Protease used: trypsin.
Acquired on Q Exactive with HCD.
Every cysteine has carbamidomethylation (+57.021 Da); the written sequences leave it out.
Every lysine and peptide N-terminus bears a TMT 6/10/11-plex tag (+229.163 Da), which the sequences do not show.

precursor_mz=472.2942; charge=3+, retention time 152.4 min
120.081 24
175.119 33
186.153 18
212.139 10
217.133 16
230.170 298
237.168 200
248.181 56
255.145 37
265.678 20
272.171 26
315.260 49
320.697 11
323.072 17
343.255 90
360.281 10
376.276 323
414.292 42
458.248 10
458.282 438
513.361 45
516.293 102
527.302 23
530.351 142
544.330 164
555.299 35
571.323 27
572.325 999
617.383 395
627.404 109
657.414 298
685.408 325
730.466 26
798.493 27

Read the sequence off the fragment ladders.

With a charge of 3+, the precursor at m/z 472.2942 amounts to 1413.861 Da as a neutral molecule.

y series from the C-terminal end, starting value H2O + H+ (19.018):
y1 376.276: +357.258 = K(+229.16)
y3 530.351: +154.075 = a gap (could be G + P, in either order)
y4 617.383: +87.032 = S
y5 730.466: +113.083 = L/I
From the final y ion to the whole peptide (MH+): 684.40 = an unresolved gap

b series from the N-terminal end, starting value H+ (1.007):
b1 343.255: +342.248 = L/I with the terminal +229.16
b2 458.282: +115.027 = D
b3 572.325: +114.043 = N
b4 685.408: +113.083 = L/I
b5 798.493: +113.085 = L/I

The steps fix LDNLLS[gap 154.075]K, where a mass stands for residues that they leave open. L stands for leucine or isoleucine, which have the same mass.

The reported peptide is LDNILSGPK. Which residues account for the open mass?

154.075 Da is GP, whose residues add up to 154.074.
Its calculated mass is 1413.860 Da, and the precursor gives 1413.861.

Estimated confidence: 99%
Assignments:
whole tag 230.170
y2²⁺ 237.168
y3²⁺ 265.678
a1 315.260
b1 343.255
y1 376.276
b2 458.282
y3 530.351
a3 544.330
b3-NH3 555.299
b3 572.325
y4 617.383
a4 657.414
b4 685.408
y5 730.466
b5 798.493